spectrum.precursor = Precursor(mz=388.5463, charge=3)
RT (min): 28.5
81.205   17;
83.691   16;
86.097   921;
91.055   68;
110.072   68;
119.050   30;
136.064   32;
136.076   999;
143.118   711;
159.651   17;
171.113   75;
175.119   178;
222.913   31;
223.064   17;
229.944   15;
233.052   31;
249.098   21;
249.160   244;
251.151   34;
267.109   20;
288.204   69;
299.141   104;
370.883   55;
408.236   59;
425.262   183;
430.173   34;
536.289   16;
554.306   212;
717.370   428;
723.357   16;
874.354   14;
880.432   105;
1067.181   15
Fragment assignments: 175.119 y1 +R; 288.204 y2 +L; 425.262 y3 +H; 554.306 y4 +E; 717.370 y5 +Y; 880.432 y6 +Y; 171.113 b2 +GL; 408.236 y3-17; 536.289 y4-18; 143.118 a2; 249.098 internal EH-18; 251.151 internal HL; 267.109 internal EH; 430.173 internal YEH; 86.097 imm L/I; 110.072 imm H; 136.076 imm Y
Rank 1: GLLYYEHLR
Match confidence: 99%
Elemental formula: C55H82N14O14
Precursor mass error: +3.1 ppm
Share of listed intensity explained: 85%
Cleavages seen: 7 of 8
Neutral mass: 1162.617 Da

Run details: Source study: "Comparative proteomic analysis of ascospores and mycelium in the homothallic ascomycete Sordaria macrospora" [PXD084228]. The sample was taken from Sordaria macrospora. Sample conditions: genotype: wild type; medium: SWG medium. Cleaved with trypsin. For these measurements the instrument was Q Exactive HF and fragmentation was done by HCD.